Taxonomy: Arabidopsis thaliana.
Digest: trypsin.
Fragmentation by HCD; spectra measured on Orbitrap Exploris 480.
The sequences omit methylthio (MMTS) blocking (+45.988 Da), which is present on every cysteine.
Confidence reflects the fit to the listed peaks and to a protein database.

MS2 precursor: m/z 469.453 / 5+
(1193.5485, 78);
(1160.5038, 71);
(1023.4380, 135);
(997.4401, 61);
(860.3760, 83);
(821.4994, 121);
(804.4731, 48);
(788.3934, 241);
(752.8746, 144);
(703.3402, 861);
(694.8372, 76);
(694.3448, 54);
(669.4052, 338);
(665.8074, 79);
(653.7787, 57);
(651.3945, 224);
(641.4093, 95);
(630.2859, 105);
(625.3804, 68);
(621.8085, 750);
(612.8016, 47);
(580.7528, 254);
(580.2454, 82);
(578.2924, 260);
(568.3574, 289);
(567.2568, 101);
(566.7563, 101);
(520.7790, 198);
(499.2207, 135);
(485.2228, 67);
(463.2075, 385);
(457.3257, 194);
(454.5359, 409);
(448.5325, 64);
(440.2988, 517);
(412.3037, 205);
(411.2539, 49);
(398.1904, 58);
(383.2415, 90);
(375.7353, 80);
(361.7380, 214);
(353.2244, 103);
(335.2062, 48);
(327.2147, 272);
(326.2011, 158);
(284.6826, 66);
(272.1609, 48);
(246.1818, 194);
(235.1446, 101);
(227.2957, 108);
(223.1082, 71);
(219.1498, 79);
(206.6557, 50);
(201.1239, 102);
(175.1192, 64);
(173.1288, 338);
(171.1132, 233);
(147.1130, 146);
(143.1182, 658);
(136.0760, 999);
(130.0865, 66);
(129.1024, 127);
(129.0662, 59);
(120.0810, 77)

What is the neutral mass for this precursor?
In daltons, 2342.229, from (m/z − 1.00728) × 5.

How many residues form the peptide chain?
21 residues in total.

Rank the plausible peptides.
{"RLGIQTVAVYSDADRDSLHVK": "almost certain"}

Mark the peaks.
y1+ = 147.1130; y2+ = 246.1818; y3+ = 383.2415; y9++ = 520.7790; y10++ = 578.2924; y11++ = 621.8085; y12++ = 703.3402; y13++ = 752.8746; y14++ = 788.3934; b3+ = 327.2147; b4+ = 440.2988; b5+ = 568.3574; b5++ = 284.6826; b6+ = 669.4052; b6++ = 335.2062; y1-H2O+ = 129.1024; y1-NH3+ = 130.0865; y11-H2O++ = 612.8016; b6-H2O+ = 651.3945; b6-H2O++ = 326.2011; b7-H2O++ = 375.7353; b8-H2O+ = 821.4994; b8-H2O++ = 411.2539; a4+ = 412.3037; a6+ = 641.4093; internal-LG-CO = 143.1182; internal-LG = 171.1132; internal-TV-CO = 173.1288; internal-TV = 201.1239; internal-TVA = 272.1609; imm Y = 136.0760